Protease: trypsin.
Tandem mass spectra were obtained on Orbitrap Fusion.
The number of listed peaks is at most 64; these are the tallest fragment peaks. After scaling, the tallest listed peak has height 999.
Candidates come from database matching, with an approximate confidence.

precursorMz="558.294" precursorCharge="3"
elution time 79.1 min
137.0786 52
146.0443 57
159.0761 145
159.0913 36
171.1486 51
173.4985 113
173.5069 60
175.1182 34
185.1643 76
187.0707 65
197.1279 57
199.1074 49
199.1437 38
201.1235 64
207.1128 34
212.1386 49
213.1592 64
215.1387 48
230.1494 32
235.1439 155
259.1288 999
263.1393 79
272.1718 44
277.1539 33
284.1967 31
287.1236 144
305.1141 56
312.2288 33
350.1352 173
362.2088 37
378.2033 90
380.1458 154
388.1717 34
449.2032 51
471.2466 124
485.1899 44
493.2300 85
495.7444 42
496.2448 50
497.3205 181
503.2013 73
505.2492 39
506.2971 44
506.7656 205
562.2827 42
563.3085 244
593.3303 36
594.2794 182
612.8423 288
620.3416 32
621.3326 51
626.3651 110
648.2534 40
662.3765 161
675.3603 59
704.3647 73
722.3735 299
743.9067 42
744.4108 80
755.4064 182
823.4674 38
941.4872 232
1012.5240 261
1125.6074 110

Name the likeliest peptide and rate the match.
DAYVVLAWEEPKPR 99%

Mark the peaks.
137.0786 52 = ?
146.0443 57 = ?
159.0761 145 = a(2)
159.0913 36 = immonium W
171.1486 51 = int. VV-CO
173.4985 113 = ?
173.5069 60 = ?
175.1182 34 = y(1)
185.1643 76 = int. VL-CO
187.0707 65 = b(2)
197.1279 57 = ?
199.1074 49 = ?
199.1437 38 = int. VV
201.1235 64 = ?
207.1128 34 = ?
212.1386 49 = ?
213.1592 64 = int. VL
215.1387 48 = ?
230.1494 32 = ?
235.1439 155 = int. YV-CO
259.1288 999 = ?
263.1393 79 = int. YV
272.1718 44 = y(2)
277.1539 33 = ?
284.1967 31 = int. VLA
287.1236 144 = ?
305.1141 56 = ?
312.2288 33 = int. VVL
350.1352 173 = b(3)
362.2088 37 = int. YVV
378.2033 90 = y(6)(2+)
380.1458 154 = ?
388.1717 34 = ?
449.2032 51 = b(4)
471.2466 124 = y(7)(2+)
485.1899 44 = ?
493.2300 85 = ?
495.7444 42 = ?
496.2448 50 = ?
497.3205 181 = y(4)
503.2013 73 = ?
505.2492 39 = ?
506.2971 44 = ?
506.7656 205 = y(8)(2+)
562.2827 42 = ?
563.3085 244 = y(9)(2+)
593.3303 36 = ?
594.2794 182 = ?
612.8423 288 = y(10)(2+)
620.3416 32 = ?
621.3326 51 = ?
626.3651 110 = y(5)
648.2534 40 = ?
662.3765 161 = y(11)(2+)
675.3603 59 = ?
704.3647 73 = ?
722.3735 299 = ?
743.9067 42 = y(12)(2+)
744.4108 80 = ?
755.4064 182 = y(6)
823.4674 38 = ?
941.4872 232 = y(7)
1012.5240 261 = y(8)
1125.6074 110 = y(9)

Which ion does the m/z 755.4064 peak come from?
m/z 755.4064, ion y(6), the last 6 residues (EEPKPR), charge 1+.

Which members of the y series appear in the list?
y1, y2, y4, y5, y6, y7, y8, y9, y10, y11 and y12.

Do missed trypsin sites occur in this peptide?
Count: 0.

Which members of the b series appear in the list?
b2, b3 and b4.